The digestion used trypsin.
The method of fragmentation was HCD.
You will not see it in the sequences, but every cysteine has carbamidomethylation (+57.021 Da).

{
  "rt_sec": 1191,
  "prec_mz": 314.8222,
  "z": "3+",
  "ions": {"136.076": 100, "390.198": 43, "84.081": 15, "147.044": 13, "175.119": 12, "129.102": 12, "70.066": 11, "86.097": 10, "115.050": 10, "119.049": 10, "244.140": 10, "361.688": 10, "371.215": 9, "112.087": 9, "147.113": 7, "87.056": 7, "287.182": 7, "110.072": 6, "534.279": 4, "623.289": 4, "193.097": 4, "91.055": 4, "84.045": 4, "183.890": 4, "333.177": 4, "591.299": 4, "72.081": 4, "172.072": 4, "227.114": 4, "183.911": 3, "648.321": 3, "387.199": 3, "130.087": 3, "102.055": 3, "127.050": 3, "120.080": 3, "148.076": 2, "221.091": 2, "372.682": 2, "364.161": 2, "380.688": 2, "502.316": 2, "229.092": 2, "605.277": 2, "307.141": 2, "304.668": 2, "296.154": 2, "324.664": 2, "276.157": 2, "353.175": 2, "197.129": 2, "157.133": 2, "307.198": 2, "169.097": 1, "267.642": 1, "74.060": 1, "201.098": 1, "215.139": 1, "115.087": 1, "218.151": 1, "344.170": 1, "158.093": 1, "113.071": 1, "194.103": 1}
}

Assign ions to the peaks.
ion	m/z
y1 +R	175.12
y4^2 +YGR	276.16
y5^2 +G	304.67
y6^2 +G	333.18
y7^2 +G	361.69
y8^2 +G	390.20
b2 +YG	221.09
y1-NH3	158.09
y3-NH3	371.22
y4-NH3	534.28
y4-NH3^2	267.64
y5-NH3	591.30
y5-NH3^2	296.15
y6-NH3	648.32
y6-NH3^2	324.66
y7-NH3^2	353.18
a2	193.10
internal-GG-CO	87.06
internal-GG	115.05
internal-GGG	172.07
internal-GGGG	229.09
imm. R-NH3	112.09
imm. Y	136.08
a2 M+1	194.10

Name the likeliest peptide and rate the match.
#1 YGGGGYGRR - almost certain

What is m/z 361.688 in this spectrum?
m/z 361.688 represents y7^2, namely the last 7 residues (GGGYGRR), charge 2+.

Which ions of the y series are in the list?
y1, y4, y5, y6, y7 and y8.

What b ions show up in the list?
b2.

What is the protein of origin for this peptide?
Serine/arginine-rich splicing factor 2 (SRSF2, Q01130), residues 110 to 118.